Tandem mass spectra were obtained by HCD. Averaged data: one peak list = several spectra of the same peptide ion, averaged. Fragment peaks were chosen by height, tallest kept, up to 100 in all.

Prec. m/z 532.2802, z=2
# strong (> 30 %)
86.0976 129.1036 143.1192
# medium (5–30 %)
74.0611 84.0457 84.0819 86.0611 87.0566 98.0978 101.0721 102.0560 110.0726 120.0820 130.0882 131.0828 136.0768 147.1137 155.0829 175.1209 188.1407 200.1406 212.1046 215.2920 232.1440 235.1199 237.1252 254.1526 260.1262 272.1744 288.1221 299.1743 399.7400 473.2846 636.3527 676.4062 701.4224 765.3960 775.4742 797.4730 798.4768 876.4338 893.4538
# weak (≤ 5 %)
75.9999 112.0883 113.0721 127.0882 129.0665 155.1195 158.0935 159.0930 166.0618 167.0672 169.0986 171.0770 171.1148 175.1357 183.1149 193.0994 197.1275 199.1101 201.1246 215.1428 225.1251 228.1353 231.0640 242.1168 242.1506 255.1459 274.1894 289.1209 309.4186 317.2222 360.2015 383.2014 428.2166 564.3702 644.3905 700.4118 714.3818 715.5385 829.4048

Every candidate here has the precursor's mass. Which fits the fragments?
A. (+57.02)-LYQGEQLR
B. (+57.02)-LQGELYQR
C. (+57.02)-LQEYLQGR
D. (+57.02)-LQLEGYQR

Which one? C, (+57.02)-LQEYLQGR.

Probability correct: 0.99
Annotation: a1+ = 143.1192; immonium L/I = 86.0976; y6+ = 765.3960; y5+ = 636.3527; immonium Y = 136.0768; y7+ = 893.4538; y1+ = 175.1209; immonium E-H2O = 84.0457; y4+ = 473.2846; immonium Q = 101.0721; b2+ = 299.1743; y7-NH3+ = 876.4338; y2+ = 232.1440; immonium E = 102.0560; y1-NH3+ = 158.0935; y3+ = 360.2015; y6++ = 383.2014; immonium R-NH3 = 112.0883; b3+ = 428.2166; b1+ = 171.1148